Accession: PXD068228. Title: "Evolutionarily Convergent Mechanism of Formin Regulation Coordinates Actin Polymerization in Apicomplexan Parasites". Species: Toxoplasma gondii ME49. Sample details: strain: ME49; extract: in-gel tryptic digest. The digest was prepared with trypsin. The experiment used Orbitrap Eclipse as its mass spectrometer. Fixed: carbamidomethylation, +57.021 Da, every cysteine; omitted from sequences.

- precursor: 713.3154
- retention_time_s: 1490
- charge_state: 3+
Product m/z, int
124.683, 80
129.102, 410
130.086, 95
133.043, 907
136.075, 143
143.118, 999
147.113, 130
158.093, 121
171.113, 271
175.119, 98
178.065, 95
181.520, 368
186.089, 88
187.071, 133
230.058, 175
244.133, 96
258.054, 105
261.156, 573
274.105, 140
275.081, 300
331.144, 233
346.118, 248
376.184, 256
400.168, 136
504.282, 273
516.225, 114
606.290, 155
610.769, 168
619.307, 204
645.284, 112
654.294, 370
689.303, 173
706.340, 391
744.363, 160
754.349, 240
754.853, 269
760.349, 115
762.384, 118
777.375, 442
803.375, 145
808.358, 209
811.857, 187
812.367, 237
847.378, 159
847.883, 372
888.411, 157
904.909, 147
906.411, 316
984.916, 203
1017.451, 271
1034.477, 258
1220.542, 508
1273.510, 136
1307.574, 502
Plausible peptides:
  GLCNADSLSGEQEASDKDNK - 0.99
Calculated monoisotopic mass: 2136.9230 Da; Explained intensity: 77%; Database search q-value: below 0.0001; Source protein: Nrap protein (TGME49_207720, S8GKT4); Protein positions: 1204-1223; Protein's organism: Toxoplasma gondii; Stretches of unproven order: G1-L2, S7-L8, G10-E11
Marked peaks: a2+ 143.12, imm(C(cam)) 133.04, y2+ 261.16, y11+ 1220.54, y12+ 1307.57, y7+ 777.38, y1-H2O+ 129.10, y6+ 706.34, y12++ 654.29, y8+ 906.41, internal-CN 275.08, y4+ 504.28, y9-NH3+ 1017.45, b2+ 171.11, y14++ M+1 754.85, y9+ 1034.48, y3+ 376.18, internal-CNA 346.12, y14++ 754.35, b3+ 331.14, y5+ 619.31, y15++ 811.86, y6-NH3+ 689.30, y11++ 610.77, y16++ 847.38, y8-H2O+ 888.41, internal-ADS 274.11, internal-AD 187.07, y1+ 147.11, internal-NA-CO 158.09, y7-NH3+ 760.35, b5+ 516.23, y12-H2O++ 645.28, y2-NH3+ 244.13, y1-NH3+ 130.09, internal-NA 186.09